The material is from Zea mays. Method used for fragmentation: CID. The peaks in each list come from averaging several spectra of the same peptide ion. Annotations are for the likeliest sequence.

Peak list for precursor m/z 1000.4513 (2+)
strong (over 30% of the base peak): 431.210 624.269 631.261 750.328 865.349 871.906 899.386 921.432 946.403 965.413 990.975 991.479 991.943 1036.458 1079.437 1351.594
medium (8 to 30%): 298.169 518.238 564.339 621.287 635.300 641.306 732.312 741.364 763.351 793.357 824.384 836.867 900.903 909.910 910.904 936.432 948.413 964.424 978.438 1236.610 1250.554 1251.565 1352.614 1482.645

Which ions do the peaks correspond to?
624.269 -> y5+; 824.384 -> y7+; 921.432 -> y8+; 1036.458 -> y9+; 1250.554 -> y11+; 1351.594 -> y12+; 1482.645 -> y13+; 899.386 -> y16++; 431.210 -> b4+; 518.238 -> b5+; 750.328 -> b7+; 865.349 -> b8+; 964.424 -> b9+; 1079.437 -> b10+; 909.910 -> b17++; 298.169 -> b3-H2O+; 631.261 -> b6-H2O+; 732.312 -> b7-H2O+; 946.403 -> b9-H2O+; 900.903 -> b17-H2O++; 936.432 -> a9+; 991.943 -> precursor-NH3++; 1251.565 -> y11+ iso1; 1352.614 -> y12+ iso1

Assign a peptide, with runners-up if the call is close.
1) TTLDSMTDVDPTVHASFY - 99%

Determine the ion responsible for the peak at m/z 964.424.
At m/z 964.424: b9+, corresponding to the first 9 residues (TTLDSMTDV), charge 1+.